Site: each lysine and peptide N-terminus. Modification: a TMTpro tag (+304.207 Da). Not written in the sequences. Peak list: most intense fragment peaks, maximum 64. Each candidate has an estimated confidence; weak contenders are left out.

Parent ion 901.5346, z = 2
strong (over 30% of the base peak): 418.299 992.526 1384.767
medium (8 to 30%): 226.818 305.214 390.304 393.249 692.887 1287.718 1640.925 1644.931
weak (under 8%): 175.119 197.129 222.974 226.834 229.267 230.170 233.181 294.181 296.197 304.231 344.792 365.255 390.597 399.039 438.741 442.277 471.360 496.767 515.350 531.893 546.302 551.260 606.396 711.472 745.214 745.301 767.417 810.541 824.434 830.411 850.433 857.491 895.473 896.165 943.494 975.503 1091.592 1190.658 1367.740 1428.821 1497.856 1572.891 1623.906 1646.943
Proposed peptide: LPPVVPAGPNNPLGR (prob. 99%)
Mods: only the fixed ones
Calculated mass: 1801.0535 Da
Explained intensity: 79%
Backbone bonds with an ion: 10 of 14
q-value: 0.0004
Neutral mass: 1801.055 Da
Stretches of unproven order: P9-N11, P12-G14
Assigned peaks: y_1 (175.119), y_4 (442.277), y_7 (767.417), y_8 (824.434), y_9 (895.473), y_10 (992.526), y_10 2+ (496.767), y_11 (1091.592), y_11 2+ (546.302), y_12 (1190.658), y_13 (1287.718), y_14 (1384.767), y_14 2+ (692.887), b_1 (418.299), b_2 (515.350), b_4 (711.472), b_5 (810.541), y_10-NH3 (975.503), y_14-NH3 (1367.740), a_1 (390.304), PV internal (197.129), PPV internal (294.181), PVV internal (296.197), PPVV internal (393.249), PAGPNN internal (551.260), whole tag (305.214)

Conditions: Proteolytic enzyme: trypsin. Which instrument? Orbitrap Fusion Lumos.